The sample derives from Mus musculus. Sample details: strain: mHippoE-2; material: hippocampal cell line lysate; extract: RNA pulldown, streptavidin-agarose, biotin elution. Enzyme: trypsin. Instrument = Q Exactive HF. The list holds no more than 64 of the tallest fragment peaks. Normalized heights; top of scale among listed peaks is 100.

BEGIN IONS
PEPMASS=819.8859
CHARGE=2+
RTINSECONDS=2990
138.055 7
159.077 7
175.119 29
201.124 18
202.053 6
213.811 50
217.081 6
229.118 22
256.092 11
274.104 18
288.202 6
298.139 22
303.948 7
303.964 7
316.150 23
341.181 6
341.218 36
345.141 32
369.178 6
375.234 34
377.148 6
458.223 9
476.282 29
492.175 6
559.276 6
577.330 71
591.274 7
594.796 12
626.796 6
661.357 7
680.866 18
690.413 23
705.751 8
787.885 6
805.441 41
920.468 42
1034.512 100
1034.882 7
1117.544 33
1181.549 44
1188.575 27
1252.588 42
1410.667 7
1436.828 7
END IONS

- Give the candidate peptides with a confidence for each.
  IDSAAM(ox)NDDITTSLR
Assignment confidence: 99%

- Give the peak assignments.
  159.077 internal-SA; 175.119 y1; 201.124 a2; 229.118 b2; 256.092 internal-DSA-H2O; 274.104 internal-DSA; 288.202 y2; 298.139 b3-H2O; 316.150 b3; 345.141 internal-DSAA; 369.178 b4-H2O; 375.234 y3; 377.148 internal-SAAM(ox); 458.223 b5; 476.282 y4; 559.276 y10-CH4SO²⁺; 577.330 y5; 591.274 y10²⁺; 594.796 y11-CH4SO²⁺; 626.796 y11²⁺; 690.413 y6; 787.885 precursor-CH4SO²⁺; 805.441 y7; 920.468 y8; 1034.512 y9; 1117.544 y10-CH4SO; 1181.549 y10; 1252.588 y11

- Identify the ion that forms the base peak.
  It is y9 at m/z 1034.512: the last 9 residues (NDDITTSLR), charge 1+.

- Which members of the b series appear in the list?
  b2, b3 and b5.

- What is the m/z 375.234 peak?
  m/z 375.234 = y3; the last 3 residues (SLR), charge 1+.